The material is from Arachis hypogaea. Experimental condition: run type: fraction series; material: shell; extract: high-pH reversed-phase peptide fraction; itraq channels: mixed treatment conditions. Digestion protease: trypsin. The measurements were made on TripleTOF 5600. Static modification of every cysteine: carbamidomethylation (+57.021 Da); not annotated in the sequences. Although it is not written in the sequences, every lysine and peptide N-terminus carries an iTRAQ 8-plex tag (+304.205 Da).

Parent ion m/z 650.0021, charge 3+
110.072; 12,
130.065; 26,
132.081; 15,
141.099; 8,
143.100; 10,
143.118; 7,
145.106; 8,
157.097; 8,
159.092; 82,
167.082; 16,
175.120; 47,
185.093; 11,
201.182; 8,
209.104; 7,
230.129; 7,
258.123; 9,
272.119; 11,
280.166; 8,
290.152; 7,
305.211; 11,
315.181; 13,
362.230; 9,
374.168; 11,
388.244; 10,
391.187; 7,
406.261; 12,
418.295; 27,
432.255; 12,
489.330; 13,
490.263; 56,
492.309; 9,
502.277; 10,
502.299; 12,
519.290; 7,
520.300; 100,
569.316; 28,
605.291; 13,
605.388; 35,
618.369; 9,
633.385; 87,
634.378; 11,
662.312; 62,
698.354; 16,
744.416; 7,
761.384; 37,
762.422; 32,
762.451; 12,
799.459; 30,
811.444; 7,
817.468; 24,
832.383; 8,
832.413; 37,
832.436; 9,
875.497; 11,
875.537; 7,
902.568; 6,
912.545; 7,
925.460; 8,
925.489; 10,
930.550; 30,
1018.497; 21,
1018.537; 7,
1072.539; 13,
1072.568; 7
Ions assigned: 175.120: y1, 391.187: y3, 490.263: y4, 605.291: y5, 662.312: y6, 761.384: y7, 832.413: y8, 1018.497: y9, 406.261: b1, 520.300: b2, 633.385: b3, 817.468: b5, 930.550: b6, 374.168: y3-NH3, 502.299: b2-H2O, 799.459: b5-H2O, 912.545: b6-H2O, 492.309: a2, 605.388: a3, 157.097: int. VG, 167.082: int. PS-H2O, 185.093: int. PS, 230.129: int. WA-CO, 258.123: int. WA, 159.092: Imm-W, 305.211: cleaved tag
Ranked matches:
* TNIPSIWAVGDVTDR: 99%
Formula: C79[13C]7H138N23[15N]O27
Monoisotopic mass: 1947.0368 Da
Mass error: -26.9 ppm
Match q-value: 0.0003